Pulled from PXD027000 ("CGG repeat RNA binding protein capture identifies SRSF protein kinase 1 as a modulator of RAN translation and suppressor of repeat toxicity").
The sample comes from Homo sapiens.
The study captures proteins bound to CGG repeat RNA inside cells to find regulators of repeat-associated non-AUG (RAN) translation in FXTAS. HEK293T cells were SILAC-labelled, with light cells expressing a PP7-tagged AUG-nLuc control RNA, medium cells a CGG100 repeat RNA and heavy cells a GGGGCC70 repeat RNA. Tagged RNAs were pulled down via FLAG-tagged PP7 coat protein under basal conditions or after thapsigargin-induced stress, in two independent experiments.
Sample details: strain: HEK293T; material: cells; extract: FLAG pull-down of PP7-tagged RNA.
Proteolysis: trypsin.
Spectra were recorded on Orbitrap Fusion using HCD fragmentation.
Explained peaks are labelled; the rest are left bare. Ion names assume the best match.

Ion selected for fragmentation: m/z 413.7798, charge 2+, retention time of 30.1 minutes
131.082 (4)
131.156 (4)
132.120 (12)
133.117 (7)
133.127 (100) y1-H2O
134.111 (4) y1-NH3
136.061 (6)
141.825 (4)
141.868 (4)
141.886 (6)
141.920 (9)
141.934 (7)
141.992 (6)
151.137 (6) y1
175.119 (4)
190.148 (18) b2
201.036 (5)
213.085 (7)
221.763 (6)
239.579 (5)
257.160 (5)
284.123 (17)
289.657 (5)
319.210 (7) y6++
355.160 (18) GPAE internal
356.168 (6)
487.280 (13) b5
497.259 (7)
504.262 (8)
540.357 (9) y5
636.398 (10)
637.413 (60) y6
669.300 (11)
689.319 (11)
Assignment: K(+4)GPAEK(+4)GK(+4)
Reliability: 98%
Modifications: a SILAC label on K1, a SILAC label on K6 and a SILAC label on K8; Formula: C35H51[2H]12N11O11; Mass error: -1.4 ppm; Bond coverage: 4 of 7; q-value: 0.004; Protein: Cohesin subunit SA-2 (STAG2, Q8N3U4); Location: 48-55; Species: Homo sapiens; Neutral mass: 825.545 Da